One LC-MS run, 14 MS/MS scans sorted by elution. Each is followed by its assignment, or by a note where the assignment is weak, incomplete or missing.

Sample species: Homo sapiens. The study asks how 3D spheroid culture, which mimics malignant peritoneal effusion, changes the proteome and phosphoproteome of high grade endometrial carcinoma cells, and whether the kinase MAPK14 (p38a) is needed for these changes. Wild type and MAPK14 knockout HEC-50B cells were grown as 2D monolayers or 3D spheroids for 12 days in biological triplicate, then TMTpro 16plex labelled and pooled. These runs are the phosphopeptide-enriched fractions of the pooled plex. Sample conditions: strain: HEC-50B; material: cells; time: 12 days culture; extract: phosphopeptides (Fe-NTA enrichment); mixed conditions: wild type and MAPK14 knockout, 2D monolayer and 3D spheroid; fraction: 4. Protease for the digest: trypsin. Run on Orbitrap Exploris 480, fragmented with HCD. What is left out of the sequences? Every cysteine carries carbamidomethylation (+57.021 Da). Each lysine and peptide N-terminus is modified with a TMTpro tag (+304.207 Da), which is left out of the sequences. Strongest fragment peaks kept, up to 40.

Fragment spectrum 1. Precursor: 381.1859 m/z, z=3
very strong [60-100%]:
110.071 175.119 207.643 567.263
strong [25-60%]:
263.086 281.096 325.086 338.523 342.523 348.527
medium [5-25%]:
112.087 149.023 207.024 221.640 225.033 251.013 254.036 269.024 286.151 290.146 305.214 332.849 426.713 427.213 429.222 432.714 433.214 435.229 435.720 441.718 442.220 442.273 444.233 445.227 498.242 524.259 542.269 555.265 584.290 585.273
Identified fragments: no assignments
Candidate: unidentified

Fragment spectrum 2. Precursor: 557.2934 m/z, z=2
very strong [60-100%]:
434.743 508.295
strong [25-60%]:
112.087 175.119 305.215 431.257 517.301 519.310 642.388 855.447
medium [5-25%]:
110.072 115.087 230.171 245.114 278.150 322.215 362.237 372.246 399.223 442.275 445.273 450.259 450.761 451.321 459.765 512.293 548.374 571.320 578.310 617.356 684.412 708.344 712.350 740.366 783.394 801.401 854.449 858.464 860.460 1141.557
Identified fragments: no assignments
Candidate: no confident match

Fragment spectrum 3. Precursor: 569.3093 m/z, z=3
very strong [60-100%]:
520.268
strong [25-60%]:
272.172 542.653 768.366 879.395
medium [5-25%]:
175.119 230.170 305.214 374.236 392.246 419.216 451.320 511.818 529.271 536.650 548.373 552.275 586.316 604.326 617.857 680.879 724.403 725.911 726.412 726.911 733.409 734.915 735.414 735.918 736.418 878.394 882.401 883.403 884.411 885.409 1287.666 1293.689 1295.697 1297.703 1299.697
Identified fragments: y6 2+ = 511.818, y1 = 175.119, precursor-H3PO4 3+ = 536.650, b5 isotope = 885.409, b5 = 884.411, y8 2+ = 617.857, b3-H3PO4 = 586.316, intact tag = 305.214
Candidate: S[Phospho]PDLSSQKR (65%) / SPDLS[Phospho]SQKR (5%)
These differ only in where the modification sits.

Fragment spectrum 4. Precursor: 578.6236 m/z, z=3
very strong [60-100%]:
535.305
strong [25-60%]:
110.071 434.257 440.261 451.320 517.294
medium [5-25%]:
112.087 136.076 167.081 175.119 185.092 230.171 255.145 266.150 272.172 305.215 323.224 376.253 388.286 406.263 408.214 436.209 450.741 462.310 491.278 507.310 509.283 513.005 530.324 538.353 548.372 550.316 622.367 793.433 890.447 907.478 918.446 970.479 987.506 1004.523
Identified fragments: b2 = 535.305, b1 = 434.257, y4 = 440.261, b2-H2O = 517.294, intact tag = 305.215, y8-H3PO4 = 793.433, y9-H3PO4 = 907.478, y10-H3PO4 = 1004.523, y5-H3PO4 = 509.283, a2 = 507.310, y6-H3PO4 = 622.367, y1 = 175.119, y2-NH3 = 255.145, y2 = 272.172, imm. R-NH3 = 112.087, a1 = 406.263, internal PAP = 266.150
Candidate: ETPPNGNLS[Phospho]PAPR (99%)

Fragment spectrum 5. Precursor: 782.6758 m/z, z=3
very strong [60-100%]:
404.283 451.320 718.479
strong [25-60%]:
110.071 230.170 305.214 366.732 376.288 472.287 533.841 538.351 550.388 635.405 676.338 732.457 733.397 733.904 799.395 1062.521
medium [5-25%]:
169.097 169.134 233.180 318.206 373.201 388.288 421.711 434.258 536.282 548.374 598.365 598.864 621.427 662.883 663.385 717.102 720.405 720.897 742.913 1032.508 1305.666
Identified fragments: no assignments
Candidate: not identified

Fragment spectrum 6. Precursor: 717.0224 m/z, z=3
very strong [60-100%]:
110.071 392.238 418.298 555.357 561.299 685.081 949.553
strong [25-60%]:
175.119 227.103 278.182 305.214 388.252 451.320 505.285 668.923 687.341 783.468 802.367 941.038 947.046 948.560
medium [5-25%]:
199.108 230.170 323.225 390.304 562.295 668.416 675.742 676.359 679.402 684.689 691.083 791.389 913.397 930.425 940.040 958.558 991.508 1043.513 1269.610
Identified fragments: no assignments
Candidate: unassigned

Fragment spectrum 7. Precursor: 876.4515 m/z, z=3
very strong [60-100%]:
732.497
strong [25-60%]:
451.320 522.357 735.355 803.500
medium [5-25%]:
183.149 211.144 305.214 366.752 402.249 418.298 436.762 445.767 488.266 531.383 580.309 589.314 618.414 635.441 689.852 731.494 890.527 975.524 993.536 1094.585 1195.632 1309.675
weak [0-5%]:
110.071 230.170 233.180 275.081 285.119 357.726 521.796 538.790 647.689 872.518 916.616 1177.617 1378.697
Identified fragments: no assignments
Candidate: no peptide assigned

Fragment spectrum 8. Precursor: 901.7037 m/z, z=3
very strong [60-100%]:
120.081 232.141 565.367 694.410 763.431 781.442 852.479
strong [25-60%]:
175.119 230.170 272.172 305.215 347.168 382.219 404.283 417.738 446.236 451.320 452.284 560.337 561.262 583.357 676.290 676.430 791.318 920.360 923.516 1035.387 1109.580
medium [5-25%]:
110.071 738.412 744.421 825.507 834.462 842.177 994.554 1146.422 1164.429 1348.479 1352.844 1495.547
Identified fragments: no assignments
Candidate: unassigned

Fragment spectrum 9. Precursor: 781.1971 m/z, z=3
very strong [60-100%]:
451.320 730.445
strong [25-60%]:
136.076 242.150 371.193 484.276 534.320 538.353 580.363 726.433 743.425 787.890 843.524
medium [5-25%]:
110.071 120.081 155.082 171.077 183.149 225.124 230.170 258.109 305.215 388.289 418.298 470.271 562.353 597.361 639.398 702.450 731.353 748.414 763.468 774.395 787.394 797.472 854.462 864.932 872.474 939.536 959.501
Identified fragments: no assignments
Candidate: unassigned

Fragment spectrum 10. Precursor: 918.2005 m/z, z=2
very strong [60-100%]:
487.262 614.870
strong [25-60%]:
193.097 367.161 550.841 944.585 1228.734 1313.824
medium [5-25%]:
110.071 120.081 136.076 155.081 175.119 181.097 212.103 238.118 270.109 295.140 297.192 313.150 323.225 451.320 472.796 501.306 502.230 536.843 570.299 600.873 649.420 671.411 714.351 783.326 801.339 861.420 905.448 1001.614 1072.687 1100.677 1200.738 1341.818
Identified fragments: no assignments
Candidate: none found

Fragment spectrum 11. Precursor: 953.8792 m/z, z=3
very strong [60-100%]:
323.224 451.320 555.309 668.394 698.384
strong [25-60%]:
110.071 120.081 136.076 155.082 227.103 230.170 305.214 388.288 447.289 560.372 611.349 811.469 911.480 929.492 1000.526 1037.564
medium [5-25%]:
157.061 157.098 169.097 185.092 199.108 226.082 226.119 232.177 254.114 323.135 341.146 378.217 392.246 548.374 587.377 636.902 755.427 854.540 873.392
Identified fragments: no assignments
Candidate: no peptide assigned

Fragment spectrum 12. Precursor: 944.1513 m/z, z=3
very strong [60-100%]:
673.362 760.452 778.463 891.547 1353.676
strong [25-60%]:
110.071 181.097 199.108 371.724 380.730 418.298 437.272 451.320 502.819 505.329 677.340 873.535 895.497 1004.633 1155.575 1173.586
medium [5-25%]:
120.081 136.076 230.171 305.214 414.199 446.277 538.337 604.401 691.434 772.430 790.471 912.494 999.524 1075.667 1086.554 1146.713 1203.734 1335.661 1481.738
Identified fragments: b4 = 760.452, b5 2+ = 437.272, y1 = 451.320, b4-H2O 2+ = 371.724, b5 = 873.535, b4 2+ = 380.730, b1 = 418.298, imm. Y = 136.076
Candidate: IRADIEVACYGY[Phospho]EGIDAVK (25%) / IRADIEVACY[Phospho]GYEGIDAVK (15%)
These differ only in where the modification sits.

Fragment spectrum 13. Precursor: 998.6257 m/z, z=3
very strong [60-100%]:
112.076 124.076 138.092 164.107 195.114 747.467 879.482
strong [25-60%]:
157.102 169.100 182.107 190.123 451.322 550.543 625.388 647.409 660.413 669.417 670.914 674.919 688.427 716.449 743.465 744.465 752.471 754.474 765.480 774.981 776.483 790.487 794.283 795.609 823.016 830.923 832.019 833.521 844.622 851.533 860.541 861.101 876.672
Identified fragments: no assignments
Candidate: unidentified

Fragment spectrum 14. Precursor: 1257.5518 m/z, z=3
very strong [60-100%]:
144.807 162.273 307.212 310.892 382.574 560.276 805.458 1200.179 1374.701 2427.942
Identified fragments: no assignments
Candidate: no confident match